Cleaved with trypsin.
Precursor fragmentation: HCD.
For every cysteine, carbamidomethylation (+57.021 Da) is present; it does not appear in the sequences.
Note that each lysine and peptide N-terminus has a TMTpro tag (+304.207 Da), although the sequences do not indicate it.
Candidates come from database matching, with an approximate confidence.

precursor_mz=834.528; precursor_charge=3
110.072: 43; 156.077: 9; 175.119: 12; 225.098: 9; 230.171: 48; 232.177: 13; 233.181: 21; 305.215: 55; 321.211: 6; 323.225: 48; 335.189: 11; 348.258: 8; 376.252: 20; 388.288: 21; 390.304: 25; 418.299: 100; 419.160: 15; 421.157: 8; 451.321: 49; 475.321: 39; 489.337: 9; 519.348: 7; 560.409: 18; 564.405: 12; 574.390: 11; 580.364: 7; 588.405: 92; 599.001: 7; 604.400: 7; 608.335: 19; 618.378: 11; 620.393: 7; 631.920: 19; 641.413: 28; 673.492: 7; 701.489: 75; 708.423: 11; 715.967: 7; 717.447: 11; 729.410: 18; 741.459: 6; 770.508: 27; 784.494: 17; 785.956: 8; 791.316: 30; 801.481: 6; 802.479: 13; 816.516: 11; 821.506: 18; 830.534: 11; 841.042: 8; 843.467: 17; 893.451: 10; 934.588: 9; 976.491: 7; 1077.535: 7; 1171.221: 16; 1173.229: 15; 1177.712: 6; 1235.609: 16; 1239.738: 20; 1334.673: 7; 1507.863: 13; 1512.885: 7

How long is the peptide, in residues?
14 residues in total.

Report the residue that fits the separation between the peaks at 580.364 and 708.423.
The observed gap, 128.059, agrees with the residue mass of glutamine (Q), 128.059.

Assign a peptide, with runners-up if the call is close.
ALEVIKPAHILQEK
Chance of being right: 0.99

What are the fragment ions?
imm(H) 110.072, whole tag 305.215, a1 348.258, b1 376.252, y1 451.321, b2 489.337, y2 580.364, b3 618.378, b6(2+) 631.920, y3 708.423, b8(2+) 715.967, b4 717.447, b9(2+) 784.494, y4 821.506, b5 830.534, b10(2+) 841.042, y5 934.588, y8 1239.738

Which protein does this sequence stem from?
Eukaryotic translation initiation factor 3 subunit A (EIF3A, Q14152, Homo sapiens), residues 533 to 546.

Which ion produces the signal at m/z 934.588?
m/z 934.588, ion y5, the last 5 residues (ILQEK), charge 1+.

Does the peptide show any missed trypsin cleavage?
The peptide contains none.